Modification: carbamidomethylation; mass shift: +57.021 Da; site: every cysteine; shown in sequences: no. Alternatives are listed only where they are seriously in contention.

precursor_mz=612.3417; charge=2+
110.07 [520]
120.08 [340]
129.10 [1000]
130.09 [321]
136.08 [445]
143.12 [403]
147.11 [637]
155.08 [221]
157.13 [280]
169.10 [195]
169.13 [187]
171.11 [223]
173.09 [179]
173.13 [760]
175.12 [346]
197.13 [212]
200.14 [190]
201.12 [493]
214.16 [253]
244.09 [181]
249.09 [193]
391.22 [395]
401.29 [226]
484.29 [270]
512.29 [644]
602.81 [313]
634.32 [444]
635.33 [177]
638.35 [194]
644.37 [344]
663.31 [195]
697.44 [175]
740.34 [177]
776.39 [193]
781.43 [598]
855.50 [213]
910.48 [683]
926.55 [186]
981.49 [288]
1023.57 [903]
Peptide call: SIIEHQDLLR, near certain
PTMs: none; Monoisotopic mass: 1222.6670 Da; Error: +1.5 ppm; Share of listed intensity explained: 43%; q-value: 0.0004; Taxon: Mus musculus; Observed mass: 1222.669 Da
Matched peaks:
110.07 [520] imm. H
120.08 [340] n/a
129.10 [1000] n/a
130.09 [321] n/a
136.08 [445] n/a
143.12 [403] n/a
147.11 [637] n/a
155.08 [221] n/a
157.13 [280] n/a
169.10 [195] n/a
169.13 [187] n/a
171.11 [223] n/a
173.09 [179] n/a
173.13 [760] a2
175.12 [346] y1
197.13 [212] n/a
200.14 [190] n/a
201.12 [493] b2
214.16 [253] n/a
244.09 [181] int(QD)
249.09 [193] n/a
391.22 [395] y6²⁺
401.29 [226] y3
484.29 [270] n/a
512.29 [644] y8²⁺
602.81 [313] n/a
634.32 [444] n/a
635.33 [177] n/a
638.35 [194] n/a
644.37 [344] y5
663.31 [195] n/a
697.44 [175] n/a
740.34 [177] n/a
776.39 [193] n/a
781.43 [598] y6
855.50 [213] n/a
910.48 [683] y7
926.55 [186] n/a
981.49 [288] n/a
1023.57 [903] y8

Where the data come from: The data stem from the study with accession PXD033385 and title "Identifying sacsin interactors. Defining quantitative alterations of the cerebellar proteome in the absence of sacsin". The study covers Homo sapiens and Mus musculus. Experimental condition: strain: C57BL/6; material: cerebellum; genotype: Sacs knockout; extract: whole tissue lysate (8 M urea); method: Orbitrap Exploris 480. Protease used: trypsin. These are HCD spectra.